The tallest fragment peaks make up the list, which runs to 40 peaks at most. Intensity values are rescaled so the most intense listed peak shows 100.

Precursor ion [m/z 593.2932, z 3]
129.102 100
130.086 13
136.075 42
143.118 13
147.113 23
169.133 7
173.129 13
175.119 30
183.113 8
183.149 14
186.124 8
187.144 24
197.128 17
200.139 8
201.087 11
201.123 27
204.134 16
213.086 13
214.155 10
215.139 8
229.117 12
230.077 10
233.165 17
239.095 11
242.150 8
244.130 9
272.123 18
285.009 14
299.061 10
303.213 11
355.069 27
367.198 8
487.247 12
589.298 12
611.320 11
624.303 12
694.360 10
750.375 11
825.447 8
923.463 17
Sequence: [Carbamidomethyl]-VDIDTPDIDIHGPEGK, probability 40%
Observed mass: 1776.858 Da
Fragment ions: 129.102: a1, 130.086: y1-NH3, 147.113: y1, 186.124: y2-H2O, 204.134: y2, 244.130: y5 2+, 272.123: b2, 367.198: b3-H2O, 487.247: y5, 589.298: y11 2+, 624.303: y6

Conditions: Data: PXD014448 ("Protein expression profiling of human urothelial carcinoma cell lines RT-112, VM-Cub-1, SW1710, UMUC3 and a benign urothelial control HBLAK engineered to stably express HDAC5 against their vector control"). Taxonomy: Homo sapiens. Sample conditions: strain: UM-UC-3; material: cultured cells; genotype: empty vector control; health: urothelial carcinoma; medium: DMEM GlutaMAX with 10% fetal calf serum. Proteins were proteolysed with trypsin. MS instrument: Q Exactive | fragmentation: HCD.